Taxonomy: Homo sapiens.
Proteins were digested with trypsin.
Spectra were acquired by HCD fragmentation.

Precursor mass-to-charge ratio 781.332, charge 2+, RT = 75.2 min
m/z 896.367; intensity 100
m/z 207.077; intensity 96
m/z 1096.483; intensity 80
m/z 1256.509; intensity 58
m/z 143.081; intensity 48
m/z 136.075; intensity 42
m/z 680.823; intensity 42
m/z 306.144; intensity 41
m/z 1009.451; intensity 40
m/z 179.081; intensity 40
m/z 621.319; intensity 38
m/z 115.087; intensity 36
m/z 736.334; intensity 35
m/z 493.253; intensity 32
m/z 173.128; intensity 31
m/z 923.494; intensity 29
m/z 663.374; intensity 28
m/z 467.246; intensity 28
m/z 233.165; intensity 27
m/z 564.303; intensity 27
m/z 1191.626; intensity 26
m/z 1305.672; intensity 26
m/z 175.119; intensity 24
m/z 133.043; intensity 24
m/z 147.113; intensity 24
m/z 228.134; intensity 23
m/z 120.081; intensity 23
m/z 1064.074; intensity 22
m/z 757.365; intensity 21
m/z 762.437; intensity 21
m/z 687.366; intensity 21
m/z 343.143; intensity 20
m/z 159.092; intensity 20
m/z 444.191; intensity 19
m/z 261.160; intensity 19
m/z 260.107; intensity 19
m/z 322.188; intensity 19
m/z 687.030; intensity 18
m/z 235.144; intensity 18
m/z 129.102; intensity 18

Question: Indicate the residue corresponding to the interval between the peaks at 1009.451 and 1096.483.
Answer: The residue mass of serine (S) is 87.032, which matches the gap of 87.032.

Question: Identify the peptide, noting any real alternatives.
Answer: (+43.01)-YVC(+57.02)SIC(+57.02)DQGNFR (very high, 99%)

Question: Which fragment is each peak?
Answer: 120.081 = imm F; 133.043 = imm C(cam); 136.075 = imm Y; 175.119 = y1; 179.081 = a1; 207.077 = b1; 260.107 = int(VC(+57.02)); 306.144 = b2; 322.188 = y2; 493.253 = y4; 736.334 = y6; 896.367 = y7; 1009.451 = y8; 1096.483 = y9; 1256.509 = y10

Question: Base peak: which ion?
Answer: m/z 896.367 is assigned as y7, that is, the last 7 residues (CDQGNFR), charge 1+.

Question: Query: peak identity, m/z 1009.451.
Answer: The ion y8 gives the peak at m/z 1009.451; it corresponds to the last 8 residues (ICDQGNFR), charge 1+.

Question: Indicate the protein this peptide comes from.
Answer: Zinc finger and BTB domain-containing protein 1 (ZBTB1, Q9Y2K1), residues 634 to 645.

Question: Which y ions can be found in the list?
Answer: y1, y2, y4, y6, y7, y8, y9 and y10.